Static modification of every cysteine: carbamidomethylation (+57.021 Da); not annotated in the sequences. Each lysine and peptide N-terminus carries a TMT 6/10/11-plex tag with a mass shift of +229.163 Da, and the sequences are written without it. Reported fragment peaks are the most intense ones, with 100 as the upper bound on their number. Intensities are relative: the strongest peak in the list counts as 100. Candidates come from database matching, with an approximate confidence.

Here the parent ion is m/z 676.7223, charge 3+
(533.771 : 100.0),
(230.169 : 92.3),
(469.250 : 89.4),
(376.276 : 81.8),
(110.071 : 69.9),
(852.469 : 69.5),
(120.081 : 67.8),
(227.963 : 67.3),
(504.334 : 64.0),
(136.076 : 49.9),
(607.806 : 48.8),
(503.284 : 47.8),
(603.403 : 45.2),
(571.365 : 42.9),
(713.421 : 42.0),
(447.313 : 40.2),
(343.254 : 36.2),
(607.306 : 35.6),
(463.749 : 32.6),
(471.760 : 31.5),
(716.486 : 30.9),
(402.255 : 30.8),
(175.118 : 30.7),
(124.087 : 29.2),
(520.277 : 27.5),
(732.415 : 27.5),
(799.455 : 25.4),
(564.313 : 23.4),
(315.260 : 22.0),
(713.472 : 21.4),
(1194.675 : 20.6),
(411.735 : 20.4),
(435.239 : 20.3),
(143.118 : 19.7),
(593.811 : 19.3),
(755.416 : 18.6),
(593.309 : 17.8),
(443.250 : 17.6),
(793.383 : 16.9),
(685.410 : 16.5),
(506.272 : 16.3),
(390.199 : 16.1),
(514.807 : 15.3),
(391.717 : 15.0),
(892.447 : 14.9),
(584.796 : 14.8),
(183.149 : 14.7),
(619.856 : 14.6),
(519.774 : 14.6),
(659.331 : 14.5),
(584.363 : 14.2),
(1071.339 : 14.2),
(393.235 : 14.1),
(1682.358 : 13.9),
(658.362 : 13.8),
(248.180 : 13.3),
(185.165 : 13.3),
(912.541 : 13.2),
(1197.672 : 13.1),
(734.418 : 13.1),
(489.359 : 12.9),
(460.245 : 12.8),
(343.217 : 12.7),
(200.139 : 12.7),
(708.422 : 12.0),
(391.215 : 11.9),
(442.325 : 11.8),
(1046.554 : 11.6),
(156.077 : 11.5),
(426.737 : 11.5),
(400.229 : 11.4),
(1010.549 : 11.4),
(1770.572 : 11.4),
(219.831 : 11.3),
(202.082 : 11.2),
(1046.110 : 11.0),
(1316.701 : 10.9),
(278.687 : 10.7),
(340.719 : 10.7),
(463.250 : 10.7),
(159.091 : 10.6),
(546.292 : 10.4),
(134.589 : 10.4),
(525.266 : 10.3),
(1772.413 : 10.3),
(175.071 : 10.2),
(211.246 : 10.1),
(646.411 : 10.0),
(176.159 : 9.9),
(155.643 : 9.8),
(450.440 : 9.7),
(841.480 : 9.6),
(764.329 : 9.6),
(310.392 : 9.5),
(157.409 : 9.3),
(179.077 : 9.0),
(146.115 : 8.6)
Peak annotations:
533.771: b7 2+
230.169: whole tag
469.250: b6 2+
376.276: y1
110.071: Imm-H
120.081: Imm-F
504.334: y3
607.806: b8 2+ 13C
603.403: y4
571.365: b3
447.313: y2
343.254: b1
607.306: b8 2+
716.486: y5
315.260: a1
411.735: b5 2+
460.245: b6-H2O 2+
708.422: b4
Top hit: ILDHNDEFVLVGAK, probability 99%
PTMs: only the fixed ones
Formula: C87[13C]8H152N20[15N]2O26
Theoretical neutral mass: 2027.1457 Da
Error: -0.3 ppm
Matched intensity: 40%
Source protein: Similar to semaphorin-I (Sema1b, O44253)
Protein positions: 63-76
Order not shown by the fragments: L2-D3

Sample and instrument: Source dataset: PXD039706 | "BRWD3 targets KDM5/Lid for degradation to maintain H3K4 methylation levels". The sample derives from Drosophila melanogaster. The sample: material: embryos; time: 18-24 h after egg laying; extract: anti-HA immunoprecipitation; mixed conditions: BRWD3-HA IP and Oregon-R control IP, 3 replicates each. The protease here was trypsin. Instrument and fragmentation method: Orbitrap Fusion, HCD.